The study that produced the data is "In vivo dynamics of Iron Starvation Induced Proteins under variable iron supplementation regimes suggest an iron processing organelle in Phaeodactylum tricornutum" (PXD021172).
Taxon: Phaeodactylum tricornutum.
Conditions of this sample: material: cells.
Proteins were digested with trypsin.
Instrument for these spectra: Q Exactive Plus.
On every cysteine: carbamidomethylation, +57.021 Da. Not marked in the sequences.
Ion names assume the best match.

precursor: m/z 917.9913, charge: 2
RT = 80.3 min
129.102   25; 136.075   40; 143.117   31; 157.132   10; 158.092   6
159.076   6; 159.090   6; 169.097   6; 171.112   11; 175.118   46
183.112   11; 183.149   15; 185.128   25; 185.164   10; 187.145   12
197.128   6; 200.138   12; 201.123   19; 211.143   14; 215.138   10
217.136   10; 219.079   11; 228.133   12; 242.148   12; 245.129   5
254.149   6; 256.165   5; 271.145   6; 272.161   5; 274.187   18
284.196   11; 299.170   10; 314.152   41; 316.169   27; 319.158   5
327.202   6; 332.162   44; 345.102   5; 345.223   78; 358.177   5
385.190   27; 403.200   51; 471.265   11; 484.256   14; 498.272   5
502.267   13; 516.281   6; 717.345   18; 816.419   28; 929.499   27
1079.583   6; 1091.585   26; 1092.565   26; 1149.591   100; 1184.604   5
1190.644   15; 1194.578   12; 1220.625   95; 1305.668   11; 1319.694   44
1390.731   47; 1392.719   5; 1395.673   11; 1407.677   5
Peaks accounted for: 175.118 is y1, 345.223 is y3, 717.345 is y6, 816.419 is y7, 929.499 is y8, 1092.565 is y9, 1149.591 is y10, 1220.625 is y11, 1319.694 is y12, 1390.731 is y13, 201.123 is b2, 332.162 is b3, 516.281 is b5, 158.092 is y1-NH3, 183.112 is b2-H2O, 314.152 is b3-H2O, 498.272 is b5-H2O, 143.117 is internal-AV-CO, 157.132 is internal-LA-CO, 171.112 is internal-AV, 185.128 is internal-LA, 200.138 is internal-VQ-CO, 217.136 is internal-ML-CO, 219.079 is internal-SM, 228.133 is internal-VQ, 242.148 is internal-AVA, 245.129 is internal-ML, 284.196 is internal-LAV, 299.170 is internal-AVAG, 316.169 is internal-MLA, 403.200 is internal-SMLA, 136.075 is imm(Y)
Best hit: ISMLAVAGYLVQEN[+0.9840]GIR
Confidence in the match: confident, 98%
Elemental formula: C81H135N21O25S | Cleavages seen: 12 of 16 | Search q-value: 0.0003 | Order not fixed by the main ion series: I1-S2, Q12-N14, G15-I16